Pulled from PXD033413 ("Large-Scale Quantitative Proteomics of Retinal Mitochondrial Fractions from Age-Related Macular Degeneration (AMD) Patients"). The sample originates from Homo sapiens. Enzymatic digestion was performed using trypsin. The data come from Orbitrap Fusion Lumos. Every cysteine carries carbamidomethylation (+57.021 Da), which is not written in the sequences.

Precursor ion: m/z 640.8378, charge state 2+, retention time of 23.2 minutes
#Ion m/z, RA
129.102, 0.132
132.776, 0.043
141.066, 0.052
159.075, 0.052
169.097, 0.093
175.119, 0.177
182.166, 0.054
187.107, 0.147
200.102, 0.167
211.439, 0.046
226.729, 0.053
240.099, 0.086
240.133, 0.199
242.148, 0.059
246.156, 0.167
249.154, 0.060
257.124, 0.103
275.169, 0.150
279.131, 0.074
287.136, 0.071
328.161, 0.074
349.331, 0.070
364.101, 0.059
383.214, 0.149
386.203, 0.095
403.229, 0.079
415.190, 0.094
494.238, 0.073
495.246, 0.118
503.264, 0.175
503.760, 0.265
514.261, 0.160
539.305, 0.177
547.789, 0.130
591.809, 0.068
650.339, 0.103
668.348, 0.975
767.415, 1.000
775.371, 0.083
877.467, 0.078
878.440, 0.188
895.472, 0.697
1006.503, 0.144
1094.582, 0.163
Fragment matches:
175.119 → y1 +R
246.156 → y2 +A
383.214 → y3 +H
539.305 → y5 +GV
668.348 → y6 +Q[Deamidated]
767.415 → y7 +V
895.472 → y8 +Q
547.789 → y10^2 +AQ
187.107 → b2 +VS
386.203 → b4 +AQ
514.261 → b5 +Q
878.440 → y8-NH3
1006.503 → y9-NH3
503.760 → y9-NH3^2
169.097 → b2-H2O
240.133 → b3-H2O
141.066 → SA-H2O internal
159.075 → SA internal
200.102 → AQ internal
257.124 → QQ internal
287.136 → SAQ internal
328.161 → AQQ internal
415.190 → SAQQ internal
Possible peptides:
1) VSAQQVQ[Deamidated]GVHAR | 99%
Mass error: -1.8 ppm
Bond coverage: 8 of 11
Protein: Secreted phosphoprotein 24 (SPP2, Q13103)
Protein positions: 122-133
Neutral mass: 1279.661 Da
Order taken from the database: V1-S2, A3-Q4, G8-V9